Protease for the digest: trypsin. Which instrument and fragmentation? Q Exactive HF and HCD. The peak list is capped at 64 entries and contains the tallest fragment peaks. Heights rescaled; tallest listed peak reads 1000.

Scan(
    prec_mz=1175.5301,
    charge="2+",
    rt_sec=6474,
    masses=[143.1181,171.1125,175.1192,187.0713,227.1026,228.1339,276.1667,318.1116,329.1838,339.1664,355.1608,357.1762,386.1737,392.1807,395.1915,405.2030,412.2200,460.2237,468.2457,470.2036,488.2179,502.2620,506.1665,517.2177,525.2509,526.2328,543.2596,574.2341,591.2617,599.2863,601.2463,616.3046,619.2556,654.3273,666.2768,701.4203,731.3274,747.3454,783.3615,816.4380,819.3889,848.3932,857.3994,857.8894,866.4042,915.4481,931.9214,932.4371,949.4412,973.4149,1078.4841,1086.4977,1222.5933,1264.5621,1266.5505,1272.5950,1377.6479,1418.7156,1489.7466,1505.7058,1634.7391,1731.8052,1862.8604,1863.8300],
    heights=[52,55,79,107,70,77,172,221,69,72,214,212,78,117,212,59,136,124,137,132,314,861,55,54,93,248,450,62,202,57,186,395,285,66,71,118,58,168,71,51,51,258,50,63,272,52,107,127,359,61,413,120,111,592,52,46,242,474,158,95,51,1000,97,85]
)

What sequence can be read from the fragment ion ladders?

The precursor m/z of 1175.5301 at charge 2+ translates to a neutral mass of 2349.046 Da.

Beginning at water plus a proton (19.018), read the y ions from the C-terminus:
y1 175.1192: +156.1014 = R
y2 276.1667: +101.0475 = T
y4 502.2620: +226.0953 = maybe E + P; order not shown
y5 616.3046: +114.0426 = N
y6 747.3454: +131.0408 = M
y7 848.3932: +101.0478 = T
y8 949.4412: +101.0480 = T
y9 1078.4841: +129.0429 = E
y10 1264.5621: +186.0780 = W
y11 1377.6479: +113.0858 = L/I
y12 1505.7058: +128.0579 = Q
y13 1634.7391: +129.0333 = E
y14 1731.8052: +97.0661 = P
What is left from the last y ion to MH+: 618.25 = an unread stretch

b ions read from the N-terminal end; the starting point is a proton (1.007):
b2 171.1125: +170.1052 = maybe A + V, or G + L/I; order not shown
b3 228.1339: +57.0214 = G
b4 357.1762: +129.0423 = E
b5 488.2179: +131.0417 = M
b6 619.2556: +131.0377 = M
b ion 973.4149: +354.1593 = an unread stretch
b ion 1086.4977: +113.0828 = L/I

These steps get as far as [170.1052]GEMMPEQLWETTMN[226.0953]TR, leaving the gaps open. Leu and Ile weigh the same, so both are written L.

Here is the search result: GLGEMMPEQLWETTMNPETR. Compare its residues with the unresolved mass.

170.1052 = GL (calculated 170.106)
226.0953 = PE (calculated 226.095)
Calculated mass 2349.044 Da; observed 2349.046 Da.

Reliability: 0.99
Ion assignments: a2 at 143.12, b2 at 171.11, y1 at 175.12, int GE at 187.07, int PE at 227.10, b3 at 228.13, y2 at 276.17, int GEM at 318.11, a4 at 329.18, b4-H2O at 339.17, int PEQ at 355.16, b4 at 357.18, a5 at 460.22, int PEQL at 468.25, b5-H2O at 470.20, b5 at 488.22, y4 at 502.26, a6 at 591.26, b6-H2O at 601.25, y5 at 616.30, b6 at 619.26, int PEQLW at 654.33, y6 at 747.35, y7 at 848.39, y14-H2O++ at 857.40, y14-NH3++ at 857.89, y14++ at 866.40, y15++ at 931.92, y8 at 949.44, b9 at 973.41, y9 at 1078.48, b10 at 1086.50, y10 at 1264.56, y11 at 1377.65, y12 at 1505.71, y13 at 1634.74, y14 at 1731.81